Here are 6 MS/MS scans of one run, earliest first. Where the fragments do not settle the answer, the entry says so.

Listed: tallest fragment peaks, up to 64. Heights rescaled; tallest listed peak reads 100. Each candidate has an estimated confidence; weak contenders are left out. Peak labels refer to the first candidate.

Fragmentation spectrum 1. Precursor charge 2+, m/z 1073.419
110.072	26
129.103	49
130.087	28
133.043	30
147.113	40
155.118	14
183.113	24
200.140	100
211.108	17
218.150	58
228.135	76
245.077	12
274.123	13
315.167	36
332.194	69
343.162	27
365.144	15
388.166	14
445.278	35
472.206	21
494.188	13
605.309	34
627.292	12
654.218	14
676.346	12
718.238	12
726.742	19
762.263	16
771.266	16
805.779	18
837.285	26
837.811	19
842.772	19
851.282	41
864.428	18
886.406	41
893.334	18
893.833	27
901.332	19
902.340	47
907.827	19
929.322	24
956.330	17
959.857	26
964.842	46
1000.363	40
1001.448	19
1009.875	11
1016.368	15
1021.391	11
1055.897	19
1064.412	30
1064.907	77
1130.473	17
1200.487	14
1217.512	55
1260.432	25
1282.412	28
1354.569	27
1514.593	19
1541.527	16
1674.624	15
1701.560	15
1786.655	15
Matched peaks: y1 +K (147.113) | y2 +A (218.150) | y3 +N (332.194) | y4 +L (445.278) | y5 +C[Carbamidomethyl] (605.309) | y6 +A (676.346) | y8 +ST (864.428) | y10 +ED[Cation:Na] (1130.473) | y11 +S (1217.512) | y12 +H (1354.569) | y13 +C[Carbamidomethyl] (1514.593) | y14 +C[Carbamidomethyl] (1674.624) | y14^2 (837.811) | y15^2 +E (902.340) | y16^2 +D (959.857) | b2 +NL (228.135) | b3 +D (343.162) | b4 +E (472.206) | b7 +C[Carbamidomethyl]C[Carbamidomethyl]H (929.322) | b8 +S (1016.368) | b10 +ED[Cation:Na] (1282.412) | b13 +STA (1541.527) | b13^2 (771.266) | b14 +C[Carbamidomethyl] (1701.560) | b14^2 (851.282) | b15^2 +L (907.827) | b16^2 +N (964.842) | b17^2 +A (1000.363) | y1-H2O (129.103) | y1-NH3 (130.087) | y11-NH3 (1200.487) | y15-NH3 (1786.655) | y15-H2O^2 (893.334) | y15-NH3^2 (893.833) | b2-NH3 (211.108) | b12-H2O^2 (726.742) | b13-H2O^2 (762.263) | b14-NH3^2 (842.772) | b16-NH3^2 (956.330) | a2 (200.140) | a3 (315.167) | a7 (901.332) | prec-H2O^2 (1064.412) | prec-NH3^2 (1064.907) | DE internal (245.077) | C[Carbamidomethyl]L internal (274.123) | C[Carbamidomethyl]LN internal (388.166) | imm. H (110.072) | imm. C(cam) (133.043)
Assignment: NLDEC[Carbamidomethyl]C[Carbamidomethyl]HSEDSTAC[Carbamidomethyl]LNAK + a sodium ion in place of a proton (+21.982 Da) (site open) 90%

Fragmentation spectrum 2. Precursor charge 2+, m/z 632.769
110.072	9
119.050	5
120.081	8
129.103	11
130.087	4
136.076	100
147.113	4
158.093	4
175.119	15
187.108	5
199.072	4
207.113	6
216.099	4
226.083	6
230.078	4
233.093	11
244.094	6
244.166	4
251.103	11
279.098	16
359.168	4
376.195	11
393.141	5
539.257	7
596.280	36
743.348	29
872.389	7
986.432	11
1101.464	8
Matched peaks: y1 +R (175.119) | y3 +SN (376.195) | y4 +Y (539.257) | y5 +G (596.280) | y6 +F (743.348) | y7 +E (872.389) | y8 +N (986.432) | y9 +D (1101.464) | b2 +YD (279.098) | b3 +N (393.141) | y1-NH3 (158.093) | y3-NH3 (359.168) | a2 (251.103) | NE-CO internal (216.099) | NE-H2O internal (226.083) | DN internal (230.078) | NE internal (244.094) | imm. F (120.081) | imm. Y (136.076)
Assignment: YDNEFGYSNR 99%
PTMs: none | Peptide ends: one end was not made by the enzyme | Order not shown by the fragments: S8-N9

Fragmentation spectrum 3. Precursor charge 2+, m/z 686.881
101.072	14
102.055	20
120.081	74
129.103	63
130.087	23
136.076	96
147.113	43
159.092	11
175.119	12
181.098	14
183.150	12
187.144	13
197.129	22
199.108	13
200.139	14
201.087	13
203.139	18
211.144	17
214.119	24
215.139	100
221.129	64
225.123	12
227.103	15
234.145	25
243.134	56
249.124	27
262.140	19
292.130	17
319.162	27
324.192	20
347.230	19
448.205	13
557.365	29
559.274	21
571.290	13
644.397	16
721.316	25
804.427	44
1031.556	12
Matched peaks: y1 +K (147.113) | y2 +S (234.145) | y3 +I (347.230) | y5 +PI (557.365) | y6 +S (644.397) | y7 +C[Carbamidomethyl] (804.427) | y9 +NI (1031.556) | b2 +EL (243.134) | y1-H2O (129.103) | y1-NH3 (130.087) | b2-H2O (225.123) | b3-H2O (324.192) | a1 (102.055) | a2 (215.139)
Assignment: ELVNIC[Carbamidomethyl]SPIISK 99%
PTMs: carbamidomethylation on C6 | Order not shown by the fragments: E1-L2, N4-I5, P8-I9

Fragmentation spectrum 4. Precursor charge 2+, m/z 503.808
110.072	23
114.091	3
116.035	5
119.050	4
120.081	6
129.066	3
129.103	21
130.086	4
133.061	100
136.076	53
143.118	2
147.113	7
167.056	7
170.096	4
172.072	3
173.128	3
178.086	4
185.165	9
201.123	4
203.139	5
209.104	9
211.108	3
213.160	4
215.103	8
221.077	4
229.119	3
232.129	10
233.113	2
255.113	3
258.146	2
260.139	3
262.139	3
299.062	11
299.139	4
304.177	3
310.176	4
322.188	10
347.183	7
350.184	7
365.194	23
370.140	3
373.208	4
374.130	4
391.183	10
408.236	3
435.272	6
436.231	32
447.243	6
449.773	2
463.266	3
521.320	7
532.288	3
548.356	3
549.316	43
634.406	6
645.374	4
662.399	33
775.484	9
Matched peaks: y1 +N (133.061) | y2 +V (232.129) | b3 +NLH (365.194) | b4 +A (436.231) | b5 +L (549.316) | b6 +I (662.399) | b7 +L (775.484) | y1-NH3 (116.035) | y2-NH3 (215.103) | b2-NH3 (211.108) | b3-H2O (347.183) | b5-NH3 (532.288) | b6-NH3 (645.374) | a4 (408.236) | a5 (521.320) | a6 (634.406) | LV-CO internal (185.165) | HA internal (209.104) | LV internal (213.160) | LHA internal (322.188) | LHAL internal (435.272) | imm. H (110.072)
Assignment: NLHALILVN 99%
PTMs: none | Peptide ends: one end was not made by the enzyme | Order not shown by the fragments: N1-H3

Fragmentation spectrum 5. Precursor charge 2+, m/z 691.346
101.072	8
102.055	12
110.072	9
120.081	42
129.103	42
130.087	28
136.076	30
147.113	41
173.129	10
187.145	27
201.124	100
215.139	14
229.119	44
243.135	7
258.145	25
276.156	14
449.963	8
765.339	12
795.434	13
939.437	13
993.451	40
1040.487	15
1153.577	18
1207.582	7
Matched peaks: y1 +K (147.113) | y2 +E (276.156) | y8 (939.437) | y9 +T (1040.487) | y10 +L (1153.577) | b2 +DI (229.119) | b7 (765.339) | b9 +ID (993.451) | y1-H2O (129.103) | y1-NH3 (130.087) | y2-H2O (258.145) | a2 (201.124) | LT-CO internal (187.145) | LT internal (215.139) | IE internal (243.135) | imm. E (102.055)
Assignment: DILTANDIDIEK plus a sodium ion in place of a proton (+21.982 Da), site not determined 90%

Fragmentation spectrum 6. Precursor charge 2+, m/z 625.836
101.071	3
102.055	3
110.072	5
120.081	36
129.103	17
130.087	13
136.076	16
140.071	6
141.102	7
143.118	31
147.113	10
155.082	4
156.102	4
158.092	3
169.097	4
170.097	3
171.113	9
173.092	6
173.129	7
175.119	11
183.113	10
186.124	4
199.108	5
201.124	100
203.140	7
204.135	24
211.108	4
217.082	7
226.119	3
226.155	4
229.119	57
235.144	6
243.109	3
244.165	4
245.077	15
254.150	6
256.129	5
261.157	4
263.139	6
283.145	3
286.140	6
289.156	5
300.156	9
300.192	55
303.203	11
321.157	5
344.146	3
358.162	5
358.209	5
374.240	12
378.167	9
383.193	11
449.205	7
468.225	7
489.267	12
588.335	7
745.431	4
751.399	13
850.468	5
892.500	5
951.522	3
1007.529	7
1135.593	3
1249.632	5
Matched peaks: no ion series assigned
Assignment: no confident match

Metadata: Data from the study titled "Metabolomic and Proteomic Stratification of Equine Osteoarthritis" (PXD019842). Taxon: Equus caballus. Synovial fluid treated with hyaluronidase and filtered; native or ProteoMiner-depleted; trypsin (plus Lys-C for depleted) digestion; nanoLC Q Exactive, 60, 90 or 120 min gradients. The sample: material: synovial fluid; extract: ProteoMiner depleted. Protease for the digest: trypsin. The mass spectrometer was Q Exactive.